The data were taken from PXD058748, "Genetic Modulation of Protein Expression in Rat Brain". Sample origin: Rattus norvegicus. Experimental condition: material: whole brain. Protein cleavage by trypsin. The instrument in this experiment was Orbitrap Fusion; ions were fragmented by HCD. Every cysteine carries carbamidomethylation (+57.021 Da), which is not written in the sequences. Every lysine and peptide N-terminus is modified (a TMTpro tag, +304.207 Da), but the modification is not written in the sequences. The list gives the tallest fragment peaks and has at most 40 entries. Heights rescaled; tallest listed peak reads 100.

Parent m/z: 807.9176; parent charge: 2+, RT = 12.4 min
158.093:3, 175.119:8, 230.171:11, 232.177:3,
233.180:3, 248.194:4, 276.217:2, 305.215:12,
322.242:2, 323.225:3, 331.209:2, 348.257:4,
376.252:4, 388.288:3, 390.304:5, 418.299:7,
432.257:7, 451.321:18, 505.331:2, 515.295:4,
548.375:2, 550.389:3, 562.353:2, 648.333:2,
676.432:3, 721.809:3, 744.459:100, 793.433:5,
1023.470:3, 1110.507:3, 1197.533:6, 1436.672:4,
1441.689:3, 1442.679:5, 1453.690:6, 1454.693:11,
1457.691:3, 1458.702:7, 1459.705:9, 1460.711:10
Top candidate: LSSGSGSSSETVGR
Match confidence: 0.99
Formula: C58[13C]7H112N18[15N]2O27
Monoisotopic mass: 1613.8181 Da
Backbone bonds with an ion: 8 of 13
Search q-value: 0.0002
Neutral mass: 1613.821 Da
Residues the ladder does not order: G4-G6, S9-E10, V12-G13
Fragment annotation: y1-17 at 158.093 | y1 at 175.119 | whole tag at 305.215 | y3 at 331.209 | a1 at 390.304 | b1 at 418.299 | y4 at 432.257 | b2 at 505.331 | y6 at 648.333 | b6 at 793.433 | y11 at 1023.470 | y12 at 1110.507 | y13 at 1197.533